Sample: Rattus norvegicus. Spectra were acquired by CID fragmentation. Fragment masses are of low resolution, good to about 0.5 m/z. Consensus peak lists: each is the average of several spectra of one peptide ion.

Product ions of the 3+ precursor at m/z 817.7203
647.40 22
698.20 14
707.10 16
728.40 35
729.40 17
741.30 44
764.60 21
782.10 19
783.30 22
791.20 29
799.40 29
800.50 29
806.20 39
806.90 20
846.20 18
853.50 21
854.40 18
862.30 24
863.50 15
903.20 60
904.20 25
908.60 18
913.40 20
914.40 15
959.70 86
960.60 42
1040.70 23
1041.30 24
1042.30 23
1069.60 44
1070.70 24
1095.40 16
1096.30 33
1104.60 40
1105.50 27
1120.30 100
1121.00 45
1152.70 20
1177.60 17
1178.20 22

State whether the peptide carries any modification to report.
Negative.

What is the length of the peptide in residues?
21 residues.

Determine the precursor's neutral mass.
2450.139 Da, obtained as 3 × (m/z − 1.00728).

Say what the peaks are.
1120.30: y19++ | 959.70: y16++ | 903.20: y15++ | 1069.60: y18++ | 1104.60: b19++ | 728.40: y6 | 799.40: y7 | 862.30: b15++ | 1041.30: y17++ | 647.40: b6 | 764.60: y13++ | 853.50: b15-H2O++ | 913.40: y8 | 846.20: y14++ | 1177.60: y20++ | 729.40: y6 M+1 | 707.10: y12++

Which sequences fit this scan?
#1 PDTGYINYDQLEENASLFHPK | 0.99